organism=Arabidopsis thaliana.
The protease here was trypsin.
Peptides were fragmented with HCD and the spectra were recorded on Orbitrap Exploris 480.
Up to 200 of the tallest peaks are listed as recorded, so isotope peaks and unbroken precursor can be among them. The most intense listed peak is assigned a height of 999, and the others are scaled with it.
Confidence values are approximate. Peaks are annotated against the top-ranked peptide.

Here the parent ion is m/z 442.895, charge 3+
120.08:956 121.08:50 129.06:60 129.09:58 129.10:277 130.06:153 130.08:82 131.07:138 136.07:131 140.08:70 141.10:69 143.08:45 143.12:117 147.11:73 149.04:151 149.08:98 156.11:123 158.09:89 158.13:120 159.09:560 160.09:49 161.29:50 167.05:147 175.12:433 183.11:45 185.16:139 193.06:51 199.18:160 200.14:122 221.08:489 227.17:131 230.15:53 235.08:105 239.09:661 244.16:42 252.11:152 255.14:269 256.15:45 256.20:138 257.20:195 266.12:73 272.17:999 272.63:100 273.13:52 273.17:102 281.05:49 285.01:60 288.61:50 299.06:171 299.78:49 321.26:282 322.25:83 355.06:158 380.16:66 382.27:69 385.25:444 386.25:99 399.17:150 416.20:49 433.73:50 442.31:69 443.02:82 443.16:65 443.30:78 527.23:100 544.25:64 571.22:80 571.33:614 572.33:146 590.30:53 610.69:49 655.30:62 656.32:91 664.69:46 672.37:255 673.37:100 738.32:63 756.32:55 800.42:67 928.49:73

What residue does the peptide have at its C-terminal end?
Arginine (R)

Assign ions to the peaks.
272.17 y2, 120.08 immonium F, 571.33 y4, 159.09 immonium W, 385.25 y3, 175.12 y1, 255.14 y2-NH3, 672.37 y5, 252.11 int. NH, 399.17 b3, 572.33 y4 M+1, 273.17 y2 M+1, 673.37 y5 M+1, 527.23 b4, 158.09 y1-NH3, 266.12 int. HQ, 928.49 y7, 800.42 y6, 380.16 int. NHQ, 738.32 b6-H2O, 655.30 b5, 756.32 b6, 590.30 y9++, 121.08 immonium F M+1, 160.09 immonium W M+1, 256.15 y2-NH3 M+1

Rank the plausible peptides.
FNHQQTWIPR, 0.99

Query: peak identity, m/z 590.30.
The signal at m/z 590.30 corresponds to y9++, namely the last 9 residues (NHQQTWIPR), charge 2+.

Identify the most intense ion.
The ion observed at m/z 272.17 is y2. It represents the last 2 residues (PR), charge 1+.

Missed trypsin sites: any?
Count: 0.

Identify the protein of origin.
NF-X1-type zinc finger protein NFXL1 (NFXL1, Q9SY59), residues 17 to 26 (other genes whose proteins hold it: 1).